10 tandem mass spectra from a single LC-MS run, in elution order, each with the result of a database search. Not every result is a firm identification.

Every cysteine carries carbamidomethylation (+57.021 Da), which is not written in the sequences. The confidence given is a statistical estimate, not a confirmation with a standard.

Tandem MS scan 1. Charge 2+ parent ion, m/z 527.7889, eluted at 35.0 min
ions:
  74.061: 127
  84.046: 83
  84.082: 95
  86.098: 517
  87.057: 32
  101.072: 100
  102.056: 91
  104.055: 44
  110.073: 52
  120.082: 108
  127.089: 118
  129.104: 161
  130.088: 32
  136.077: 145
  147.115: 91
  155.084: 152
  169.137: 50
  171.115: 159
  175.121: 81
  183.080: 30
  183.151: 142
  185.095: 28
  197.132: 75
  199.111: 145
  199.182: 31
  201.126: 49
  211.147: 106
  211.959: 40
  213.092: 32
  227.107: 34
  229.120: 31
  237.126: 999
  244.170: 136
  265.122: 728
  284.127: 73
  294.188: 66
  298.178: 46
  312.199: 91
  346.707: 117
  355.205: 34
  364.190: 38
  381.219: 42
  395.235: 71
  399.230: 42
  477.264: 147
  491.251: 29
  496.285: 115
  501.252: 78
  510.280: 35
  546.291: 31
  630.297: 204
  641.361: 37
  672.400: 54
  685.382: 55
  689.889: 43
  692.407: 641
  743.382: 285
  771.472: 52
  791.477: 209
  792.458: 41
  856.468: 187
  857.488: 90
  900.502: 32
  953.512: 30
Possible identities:
1. TPLIEYYR (prob. 99%)
Explained peaks:
86.098  immonium L/I
743.382  y5
630.297  y4
856.468  y6
171.115  a2
477.264  y7++
136.077  immonium Y
199.111  b2
74.061  a1
102.056  immonium E
312.199  b3
84.046  immonium E-H2O
175.121  y1
501.252  y3
294.188  b3-H2O

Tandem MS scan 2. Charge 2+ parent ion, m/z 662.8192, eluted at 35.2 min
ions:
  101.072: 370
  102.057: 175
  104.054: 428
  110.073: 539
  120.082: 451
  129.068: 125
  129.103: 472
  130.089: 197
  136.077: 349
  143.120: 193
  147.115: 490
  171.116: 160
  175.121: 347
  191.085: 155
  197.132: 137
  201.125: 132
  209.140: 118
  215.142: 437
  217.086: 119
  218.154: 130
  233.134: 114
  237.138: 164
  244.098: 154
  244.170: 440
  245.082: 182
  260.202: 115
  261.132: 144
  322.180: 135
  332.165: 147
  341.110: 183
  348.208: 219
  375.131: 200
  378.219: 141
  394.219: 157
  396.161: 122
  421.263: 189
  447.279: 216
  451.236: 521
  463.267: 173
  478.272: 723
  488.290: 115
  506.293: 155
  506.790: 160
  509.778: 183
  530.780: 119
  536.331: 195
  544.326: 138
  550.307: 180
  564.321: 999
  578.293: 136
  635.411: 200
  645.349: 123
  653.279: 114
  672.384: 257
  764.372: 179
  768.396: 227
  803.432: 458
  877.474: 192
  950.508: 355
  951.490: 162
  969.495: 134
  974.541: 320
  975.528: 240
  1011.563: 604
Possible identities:
1. MDQFMQQLQR (prob. 85%)
Explained peaks:
803.432  y6
120.082  immonium F
104.054  immonium M
101.072  immonium Q
950.508  y7
175.121  y1
672.384  y5
375.131  b3
544.326  y4

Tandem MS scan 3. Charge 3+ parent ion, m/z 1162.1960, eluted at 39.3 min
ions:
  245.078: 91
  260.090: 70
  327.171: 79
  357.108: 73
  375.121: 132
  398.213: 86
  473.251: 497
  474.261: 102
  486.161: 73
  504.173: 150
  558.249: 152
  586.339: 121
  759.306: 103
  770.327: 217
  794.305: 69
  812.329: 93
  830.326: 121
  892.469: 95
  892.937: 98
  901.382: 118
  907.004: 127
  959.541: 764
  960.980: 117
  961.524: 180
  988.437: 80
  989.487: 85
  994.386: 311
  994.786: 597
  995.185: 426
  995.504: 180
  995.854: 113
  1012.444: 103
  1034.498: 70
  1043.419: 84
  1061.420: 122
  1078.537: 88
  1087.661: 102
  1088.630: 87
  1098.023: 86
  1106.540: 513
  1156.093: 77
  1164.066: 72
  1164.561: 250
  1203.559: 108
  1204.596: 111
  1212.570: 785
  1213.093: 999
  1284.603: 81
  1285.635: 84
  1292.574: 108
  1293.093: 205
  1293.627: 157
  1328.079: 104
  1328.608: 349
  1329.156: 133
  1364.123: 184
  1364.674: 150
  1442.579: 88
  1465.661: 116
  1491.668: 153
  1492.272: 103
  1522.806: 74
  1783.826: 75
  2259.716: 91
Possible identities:
1. DGSDEPGTAACPN[+0.9840]GSFHCTNTGYKPLYIPSNR (prob. 90%)
Explained peaks:
1212.570  y21++
959.541  y8
1106.540  y19++
473.251  y4
375.121  b4
830.326  b9
586.339  y5
960.980  y16++
1203.559  y21-H2O++
1292.574  y22++
892.469  y15++
812.329  b9-H2O
1098.023  y19-NH3++
327.171  internal-PGTA
1522.806  y13
357.108  b4-H2O
486.161  b5-H2O
1164.066  y20++
260.090  b3
1034.498  y17++

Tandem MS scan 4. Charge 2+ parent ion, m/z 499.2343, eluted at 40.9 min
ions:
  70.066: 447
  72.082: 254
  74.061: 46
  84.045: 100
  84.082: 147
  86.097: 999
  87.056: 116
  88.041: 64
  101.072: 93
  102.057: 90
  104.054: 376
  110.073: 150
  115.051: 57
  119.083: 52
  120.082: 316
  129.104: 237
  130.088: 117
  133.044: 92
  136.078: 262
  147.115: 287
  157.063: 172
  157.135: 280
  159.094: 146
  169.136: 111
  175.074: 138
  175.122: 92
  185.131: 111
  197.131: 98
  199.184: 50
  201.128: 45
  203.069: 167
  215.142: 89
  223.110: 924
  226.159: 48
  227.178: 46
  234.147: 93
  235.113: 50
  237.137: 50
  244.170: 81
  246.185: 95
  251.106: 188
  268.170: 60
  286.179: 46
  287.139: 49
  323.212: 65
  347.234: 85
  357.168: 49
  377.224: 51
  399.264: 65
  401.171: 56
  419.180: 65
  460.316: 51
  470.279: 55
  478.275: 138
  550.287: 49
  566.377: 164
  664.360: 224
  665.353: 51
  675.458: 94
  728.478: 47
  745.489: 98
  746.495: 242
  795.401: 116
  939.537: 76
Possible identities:
1. SDMWTMVK (prob. 99%)
Explained peaks:
104.054  immonium M
147.115  y1
72.082  immonium V
129.104  y1-H2O
664.360  y5
203.069  b2
84.082  immonium K-NH3
159.094  immonium W
175.074  a2
478.275  y4
130.088  y1-NH3
795.401  y6
246.185  y2
419.180  internal-MWT
88.041  immonium D
401.171  internal-MWT-H2O
377.224  y3
74.061  immonium T

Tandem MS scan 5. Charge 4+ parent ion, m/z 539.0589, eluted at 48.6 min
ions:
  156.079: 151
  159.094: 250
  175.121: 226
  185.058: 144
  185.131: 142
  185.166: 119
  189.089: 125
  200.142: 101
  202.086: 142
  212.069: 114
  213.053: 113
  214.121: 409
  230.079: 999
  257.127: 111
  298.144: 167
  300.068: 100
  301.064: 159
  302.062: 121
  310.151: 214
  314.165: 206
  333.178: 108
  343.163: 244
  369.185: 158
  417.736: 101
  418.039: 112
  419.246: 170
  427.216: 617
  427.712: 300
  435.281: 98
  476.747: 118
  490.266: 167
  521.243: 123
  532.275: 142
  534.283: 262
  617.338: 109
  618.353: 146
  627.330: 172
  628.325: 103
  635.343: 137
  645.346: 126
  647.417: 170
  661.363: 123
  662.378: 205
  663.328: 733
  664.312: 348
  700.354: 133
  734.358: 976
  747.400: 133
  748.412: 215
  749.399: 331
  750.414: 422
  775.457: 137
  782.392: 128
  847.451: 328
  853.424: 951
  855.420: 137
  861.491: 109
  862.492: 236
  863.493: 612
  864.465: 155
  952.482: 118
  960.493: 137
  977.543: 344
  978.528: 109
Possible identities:
1. LALHVLQQQGLVPEHVESR (prob. 90%)
Explained peaks:
853.424  y7
427.216  y7++
175.121  y1
314.165  y5++
627.330  y5
647.417  b6
490.266  y4
185.131  b2
476.747  y8++
952.482  y8
435.281  b4

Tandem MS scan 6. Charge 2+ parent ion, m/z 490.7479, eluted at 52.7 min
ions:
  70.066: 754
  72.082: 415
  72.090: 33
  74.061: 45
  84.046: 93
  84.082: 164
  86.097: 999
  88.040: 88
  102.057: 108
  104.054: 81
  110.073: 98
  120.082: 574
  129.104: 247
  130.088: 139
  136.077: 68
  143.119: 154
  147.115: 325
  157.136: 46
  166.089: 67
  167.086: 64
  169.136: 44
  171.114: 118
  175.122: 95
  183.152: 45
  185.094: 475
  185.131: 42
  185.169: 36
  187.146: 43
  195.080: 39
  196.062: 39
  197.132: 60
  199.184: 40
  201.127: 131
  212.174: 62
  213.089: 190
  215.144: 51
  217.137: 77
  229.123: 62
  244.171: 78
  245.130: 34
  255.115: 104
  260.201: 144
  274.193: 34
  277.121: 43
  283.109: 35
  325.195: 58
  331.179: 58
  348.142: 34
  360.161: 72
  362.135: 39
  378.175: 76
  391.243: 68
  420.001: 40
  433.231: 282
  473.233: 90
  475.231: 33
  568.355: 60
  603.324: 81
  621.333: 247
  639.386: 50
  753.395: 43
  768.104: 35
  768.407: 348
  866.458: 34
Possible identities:
1. DPFETMLK (prob. 99%)
Explained peaks:
86.097  immonium L/I
70.066  immonium P
120.082  immonium F
185.094  a2
768.407  y6
147.115  y1
433.231  y7++
129.104  y1-H2O
621.333  y5
213.089  b2
84.082  immonium K-NH3
260.201  y2
130.088  y1-NH3
102.057  immonium E
84.046  immonium E-H2O
88.040  a1
104.054  immonium M
603.324  y5-H2O
217.137  internal-PF-CO
360.161  b3
391.243  y3
74.061  immonium T
277.121  internal-FE
195.080  b2-H2O
245.130  internal-PF
475.231  internal-ETML

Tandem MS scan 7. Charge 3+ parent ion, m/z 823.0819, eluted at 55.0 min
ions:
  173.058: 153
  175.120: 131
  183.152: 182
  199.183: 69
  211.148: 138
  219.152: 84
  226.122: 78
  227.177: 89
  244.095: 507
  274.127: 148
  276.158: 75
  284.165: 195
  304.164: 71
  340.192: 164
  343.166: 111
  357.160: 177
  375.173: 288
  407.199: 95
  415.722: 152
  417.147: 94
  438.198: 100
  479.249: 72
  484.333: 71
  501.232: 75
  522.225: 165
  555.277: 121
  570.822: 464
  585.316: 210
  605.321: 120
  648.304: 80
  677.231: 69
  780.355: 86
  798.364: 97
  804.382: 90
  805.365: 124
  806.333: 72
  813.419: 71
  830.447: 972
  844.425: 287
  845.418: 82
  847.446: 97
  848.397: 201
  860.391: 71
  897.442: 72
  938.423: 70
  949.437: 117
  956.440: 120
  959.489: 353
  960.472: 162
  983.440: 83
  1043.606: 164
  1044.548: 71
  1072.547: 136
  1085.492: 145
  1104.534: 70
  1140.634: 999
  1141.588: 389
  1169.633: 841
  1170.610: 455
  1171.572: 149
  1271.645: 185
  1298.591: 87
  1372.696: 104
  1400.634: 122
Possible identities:
1. DGAVN[+0.9840]GPSVVGDQTPIEPQTSIER (prob. 90%)
Explained peaks:
830.447  y7
1169.633  y10
244.095  b3
959.489  y8
585.316  y10++
284.165  internal-PSV
340.192  internal-PIE
173.058  b2
415.722  y7++
1072.547  y9
175.120  y1
605.321  y5
343.166  b4
798.364  b9
1298.591  b14
780.355  b9-H2O
897.442  b10
304.164  y2
813.419  y7-NH3

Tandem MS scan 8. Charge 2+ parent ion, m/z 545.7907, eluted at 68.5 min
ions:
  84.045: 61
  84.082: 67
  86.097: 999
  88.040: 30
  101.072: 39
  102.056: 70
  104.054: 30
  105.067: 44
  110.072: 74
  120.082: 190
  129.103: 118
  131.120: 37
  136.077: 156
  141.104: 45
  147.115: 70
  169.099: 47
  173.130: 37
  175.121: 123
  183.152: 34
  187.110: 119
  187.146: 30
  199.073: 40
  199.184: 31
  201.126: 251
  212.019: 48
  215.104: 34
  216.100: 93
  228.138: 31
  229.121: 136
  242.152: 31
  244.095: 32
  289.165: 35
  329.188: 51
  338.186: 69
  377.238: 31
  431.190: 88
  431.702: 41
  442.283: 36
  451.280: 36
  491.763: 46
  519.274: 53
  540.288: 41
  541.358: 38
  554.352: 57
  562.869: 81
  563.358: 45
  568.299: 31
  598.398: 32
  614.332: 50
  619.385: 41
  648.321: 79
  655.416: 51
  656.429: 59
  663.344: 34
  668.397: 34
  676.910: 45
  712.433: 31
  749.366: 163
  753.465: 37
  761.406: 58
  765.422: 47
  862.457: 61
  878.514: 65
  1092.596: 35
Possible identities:
1. DLLTEMVNR (prob. 99%)
Explained peaks:
86.097  immonium L/I
201.126  a2
749.366  y6
229.121  b2
175.121  y1
648.321  y5
102.056  immonium E
84.045  immonium E-H2O
862.457  y7
519.274  y4
289.165  y2
88.040  a1
104.054  immonium M

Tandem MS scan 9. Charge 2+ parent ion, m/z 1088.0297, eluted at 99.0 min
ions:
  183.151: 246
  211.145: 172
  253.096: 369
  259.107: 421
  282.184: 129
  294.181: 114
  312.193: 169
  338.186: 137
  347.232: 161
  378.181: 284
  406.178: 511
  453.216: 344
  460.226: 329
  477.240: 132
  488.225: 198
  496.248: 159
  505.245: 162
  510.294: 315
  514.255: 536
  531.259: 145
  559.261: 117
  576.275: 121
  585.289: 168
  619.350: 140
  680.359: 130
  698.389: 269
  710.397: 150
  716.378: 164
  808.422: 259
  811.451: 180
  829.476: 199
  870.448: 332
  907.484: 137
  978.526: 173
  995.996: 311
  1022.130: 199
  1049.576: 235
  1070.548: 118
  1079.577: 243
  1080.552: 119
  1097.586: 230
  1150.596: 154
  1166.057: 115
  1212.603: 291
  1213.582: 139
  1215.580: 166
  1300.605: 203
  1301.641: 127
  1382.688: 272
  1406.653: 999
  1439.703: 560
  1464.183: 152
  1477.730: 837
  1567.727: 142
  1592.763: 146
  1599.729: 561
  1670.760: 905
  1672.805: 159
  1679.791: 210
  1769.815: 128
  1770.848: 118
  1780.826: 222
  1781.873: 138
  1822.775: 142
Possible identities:
1. SGNFVACGGLDNICSIYSLK (prob. 99%)
Explained peaks:
1670.760  y15
1599.729  y14
1439.703  y13
406.178  b4
259.107  b3
870.448  y7
510.294  y4
1212.603  y10
378.181  a4
1382.688  y12
1079.577  y9-H2O
1097.586  y9
488.225  b5-NH3
505.245  b5
347.232  y3
710.397  y6
576.275  b6
1080.552  y9-NH3
559.261  b6-NH3

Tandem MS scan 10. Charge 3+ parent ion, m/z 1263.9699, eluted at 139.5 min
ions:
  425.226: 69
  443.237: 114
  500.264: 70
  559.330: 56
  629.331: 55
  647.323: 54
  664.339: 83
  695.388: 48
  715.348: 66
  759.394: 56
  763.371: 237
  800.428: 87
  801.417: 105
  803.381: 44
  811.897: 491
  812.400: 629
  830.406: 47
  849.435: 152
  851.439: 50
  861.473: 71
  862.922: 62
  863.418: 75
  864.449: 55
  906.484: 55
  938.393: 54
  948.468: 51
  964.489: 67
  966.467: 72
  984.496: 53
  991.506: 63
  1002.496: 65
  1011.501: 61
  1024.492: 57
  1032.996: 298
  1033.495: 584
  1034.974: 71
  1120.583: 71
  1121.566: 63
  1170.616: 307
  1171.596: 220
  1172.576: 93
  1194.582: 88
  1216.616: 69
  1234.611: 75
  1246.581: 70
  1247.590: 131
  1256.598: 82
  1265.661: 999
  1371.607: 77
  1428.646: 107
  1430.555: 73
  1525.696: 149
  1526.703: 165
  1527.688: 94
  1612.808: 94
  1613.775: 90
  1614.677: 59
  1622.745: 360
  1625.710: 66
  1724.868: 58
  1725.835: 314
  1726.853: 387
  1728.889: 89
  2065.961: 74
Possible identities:
1. LAFDSILCEALQHNLPPFTPPPHTEDSVYPMPR (prob. 60%)
Explained peaks:
812.400  y14++ isotope
1033.495  y18++ isotope
811.897  y14++
1622.745  y14
1725.835  b15
1032.996  y18++
763.371  y13++
1526.703  y13 isotope
849.435  y7
1525.696  y13
1428.646  y12
1612.808  b14
1172.576  b21-H2O++
500.264  y4
425.226  y7++
1024.492  y18-NH3++
629.331  b6-H2O
803.381  y14-NH3++

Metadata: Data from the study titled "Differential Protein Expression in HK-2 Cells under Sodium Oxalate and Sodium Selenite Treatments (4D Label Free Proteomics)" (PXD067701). The sample was sourced from Homo sapiens. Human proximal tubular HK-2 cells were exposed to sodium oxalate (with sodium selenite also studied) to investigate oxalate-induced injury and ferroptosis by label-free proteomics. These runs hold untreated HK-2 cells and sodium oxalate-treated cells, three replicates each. Cleaved with trypsin. Spectra were acquired by HCD fragmentation; the instrument was Q Exactive.